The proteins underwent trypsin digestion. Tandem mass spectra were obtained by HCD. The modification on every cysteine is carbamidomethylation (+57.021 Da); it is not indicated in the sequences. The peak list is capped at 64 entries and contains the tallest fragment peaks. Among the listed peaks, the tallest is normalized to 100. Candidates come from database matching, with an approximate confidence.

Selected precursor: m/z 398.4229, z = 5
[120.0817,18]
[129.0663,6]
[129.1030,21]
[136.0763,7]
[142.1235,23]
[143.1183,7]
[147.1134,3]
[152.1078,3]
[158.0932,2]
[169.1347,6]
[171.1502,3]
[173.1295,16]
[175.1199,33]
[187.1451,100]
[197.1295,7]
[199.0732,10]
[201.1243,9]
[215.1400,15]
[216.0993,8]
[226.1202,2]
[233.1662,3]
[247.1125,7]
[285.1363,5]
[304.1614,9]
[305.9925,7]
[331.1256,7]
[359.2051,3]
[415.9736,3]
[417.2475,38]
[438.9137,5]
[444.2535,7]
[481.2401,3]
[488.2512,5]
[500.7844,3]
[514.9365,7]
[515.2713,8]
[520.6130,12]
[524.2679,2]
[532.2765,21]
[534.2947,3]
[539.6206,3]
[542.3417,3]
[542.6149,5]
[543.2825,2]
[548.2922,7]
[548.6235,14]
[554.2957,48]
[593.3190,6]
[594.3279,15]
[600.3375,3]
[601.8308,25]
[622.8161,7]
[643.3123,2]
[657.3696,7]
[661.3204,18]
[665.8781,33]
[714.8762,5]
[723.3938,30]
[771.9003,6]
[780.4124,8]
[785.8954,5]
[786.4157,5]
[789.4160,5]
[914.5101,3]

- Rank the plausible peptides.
  1) ITITNDKGRLSKEDIER (confidence 0.99)

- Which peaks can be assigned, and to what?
  158.0932 y1-NH3+
173.1295 int. LS-CO
175.1199 y1+
187.1451 a2+
197.1295 b2-H2O+
201.1243 int. LS
215.1400 b2+
216.0993 int. TN
304.1614 y2+
331.1256 int. TND
417.2475 y3+
444.2535 y11+++
520.6130 y13+++
532.2765 y4+
554.2957 y14+++
593.3190 y10-NH3++
600.3375 b11++
601.8308 y10++
643.3123 y5-H2O+
657.3696 y11-NH3++
661.3204 y5+
665.8781 y11++
714.8762 y12-NH3++
723.3938 y12++
771.9003 y13-NH3++
780.4124 y13++
786.4157 b14++
789.4160 y6+